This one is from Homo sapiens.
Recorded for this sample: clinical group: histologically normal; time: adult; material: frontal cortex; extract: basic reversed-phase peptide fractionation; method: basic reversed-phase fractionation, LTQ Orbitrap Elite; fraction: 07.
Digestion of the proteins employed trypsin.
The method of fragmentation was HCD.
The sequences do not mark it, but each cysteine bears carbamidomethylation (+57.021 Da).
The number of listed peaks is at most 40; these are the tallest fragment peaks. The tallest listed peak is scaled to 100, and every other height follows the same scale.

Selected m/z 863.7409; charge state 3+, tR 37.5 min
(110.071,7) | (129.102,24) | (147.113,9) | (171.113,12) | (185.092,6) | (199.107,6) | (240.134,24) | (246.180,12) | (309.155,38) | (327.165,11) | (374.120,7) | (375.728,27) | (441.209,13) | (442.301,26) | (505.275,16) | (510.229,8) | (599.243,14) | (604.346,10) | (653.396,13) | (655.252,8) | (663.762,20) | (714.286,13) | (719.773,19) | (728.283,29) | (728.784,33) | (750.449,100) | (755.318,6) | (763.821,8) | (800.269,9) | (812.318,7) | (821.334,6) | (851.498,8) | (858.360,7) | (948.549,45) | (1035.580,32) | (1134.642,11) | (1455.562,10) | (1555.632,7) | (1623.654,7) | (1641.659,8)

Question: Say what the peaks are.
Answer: 750.449 y7, 948.549 y9, 309.155 b3-H2O, 728.784 b13²⁺+i, 1035.580 y10, 728.283 b13²⁺, 375.728 y7²⁺, 442.301 y4, 240.134 b2, 129.102 y1-H2O, 663.762 b12²⁺, 719.773 b13-NH3²⁺, 505.275 int(PPNPV), 599.243 b11²⁺, 653.396 y6, 441.209 b4, 246.180 y2, 171.113 int(PT-CO), 1134.642 y11, 327.165 b3, 1455.562 b13, 604.346 int(PPNPVV), 147.113 y1, 1641.659 b15, 851.498 y8, 510.229 b5-H2O, 655.252 b12-NH3²⁺, 374.120 int(DEE), 858.360 b8, 110.071 immonium H, 1623.654 b15-H2O, 185.092 int(SP), 199.107 int(PT), 821.334 b15²⁺

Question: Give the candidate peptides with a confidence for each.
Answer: (-17.03)-QKSNSQSDSHDEEVSPTPPNPVVK, probability 99%